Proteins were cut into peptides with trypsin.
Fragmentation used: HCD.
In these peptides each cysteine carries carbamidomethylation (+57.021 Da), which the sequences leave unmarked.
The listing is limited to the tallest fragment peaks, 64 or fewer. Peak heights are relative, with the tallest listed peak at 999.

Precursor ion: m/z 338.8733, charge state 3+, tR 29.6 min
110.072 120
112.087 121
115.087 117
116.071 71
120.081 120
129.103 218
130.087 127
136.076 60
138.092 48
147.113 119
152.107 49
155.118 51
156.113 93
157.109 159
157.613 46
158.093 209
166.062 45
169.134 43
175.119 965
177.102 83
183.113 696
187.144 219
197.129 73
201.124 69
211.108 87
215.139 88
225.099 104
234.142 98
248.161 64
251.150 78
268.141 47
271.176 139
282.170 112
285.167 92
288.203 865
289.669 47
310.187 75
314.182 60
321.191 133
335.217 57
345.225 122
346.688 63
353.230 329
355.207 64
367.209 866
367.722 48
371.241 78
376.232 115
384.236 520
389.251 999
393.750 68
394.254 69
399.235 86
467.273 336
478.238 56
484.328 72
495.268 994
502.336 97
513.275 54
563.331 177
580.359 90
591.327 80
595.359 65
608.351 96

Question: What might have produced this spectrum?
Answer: EVRQLTLR
Match confidence: firm

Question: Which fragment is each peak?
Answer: 175.119 y1, 288.203 y2, 389.251 y3, 502.336 y4, 393.750 y6 2+, 513.275 b4, 157.109 y1-H2O, 158.093 y1-NH3, 271.176 y2-NH3, 371.241 y3-H2O, 484.328 y4-H2O, 211.108 b2-H2O, 367.209 b3-H2O, 495.268 b4-H2O, 608.351 b5-H2O, 355.207 b6-H2O 2+, 201.124 a2, 187.144 internal-LT-CO, 197.129 internal-LT-H2O, 215.139 internal-LT, 285.167 internal-RQ, 384.236 internal-VRQ, 112.087 immonium R-NH3, 394.254 y6 2+ iso1

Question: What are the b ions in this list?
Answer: b4.